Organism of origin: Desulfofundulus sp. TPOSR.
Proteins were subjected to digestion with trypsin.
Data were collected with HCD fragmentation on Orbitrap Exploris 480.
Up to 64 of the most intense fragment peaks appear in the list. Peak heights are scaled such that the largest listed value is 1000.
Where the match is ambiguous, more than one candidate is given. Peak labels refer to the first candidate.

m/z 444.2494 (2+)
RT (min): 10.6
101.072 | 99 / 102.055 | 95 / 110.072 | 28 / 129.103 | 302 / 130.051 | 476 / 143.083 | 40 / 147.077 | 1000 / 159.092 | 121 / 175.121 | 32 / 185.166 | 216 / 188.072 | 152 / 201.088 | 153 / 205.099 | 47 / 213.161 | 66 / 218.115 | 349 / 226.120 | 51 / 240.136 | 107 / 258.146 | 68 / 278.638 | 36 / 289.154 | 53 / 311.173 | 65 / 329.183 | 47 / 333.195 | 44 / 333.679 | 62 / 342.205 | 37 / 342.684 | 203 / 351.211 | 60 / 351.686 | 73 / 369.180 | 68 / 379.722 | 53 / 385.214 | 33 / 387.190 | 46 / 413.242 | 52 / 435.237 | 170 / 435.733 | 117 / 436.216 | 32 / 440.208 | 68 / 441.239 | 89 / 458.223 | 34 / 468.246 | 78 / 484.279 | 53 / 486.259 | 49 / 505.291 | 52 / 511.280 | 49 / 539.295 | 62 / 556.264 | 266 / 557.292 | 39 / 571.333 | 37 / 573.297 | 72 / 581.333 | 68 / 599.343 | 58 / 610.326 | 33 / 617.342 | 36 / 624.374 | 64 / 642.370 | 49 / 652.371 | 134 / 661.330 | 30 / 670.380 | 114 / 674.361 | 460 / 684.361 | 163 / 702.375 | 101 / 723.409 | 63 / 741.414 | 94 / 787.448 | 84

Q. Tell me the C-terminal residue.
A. Glutamine [Q].

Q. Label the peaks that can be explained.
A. {"147.08": "y1 +Q", "218.12": "y2 +A", "289.15": "y3 +A", "379.72": "y7(2+)", "258.15": "b2 +EK", "387.19": "b3 +E", "486.26": "b4 +V", "599.34": "b5 +L", "670.38": "b6 +A", "741.41": "b7 +A", "130.05": "y1-NH3", "201.09": "y2-NH3", "385.21": "y4-NH3", "484.28": "y5-NH3", "240.14": "b2-H2O", "369.18": "b3-H2O", "468.25": "b4-H2O", "581.33": "b5-H2O", "652.37": "b6-H2O", "723.41": "b7-H2O", "102.06": "a1", "435.24": "p-H2O(2+)", "435.73": "p-NH3(2+)", "143.08": "int. AA", "185.17": "int. VL-CO", "213.16": "int. VL", "342.21": "int. EVL", "413.24": "int. EVLA", "101.07": "Q immonium"}

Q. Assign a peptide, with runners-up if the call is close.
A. EKEVLAAQ
ID confidence: very high, 99%
Alternative assignments: nothing close

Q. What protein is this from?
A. Elongation factor Ts (tsf, A0A1M6B2X9, Desulfofundulus thermosubterraneus), residues 123 to 130.

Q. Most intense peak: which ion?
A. m/z 147.077 is assigned as y1, that is, the last residue (Q), charge 1+.

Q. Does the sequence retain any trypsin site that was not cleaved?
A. 1, namely after K2.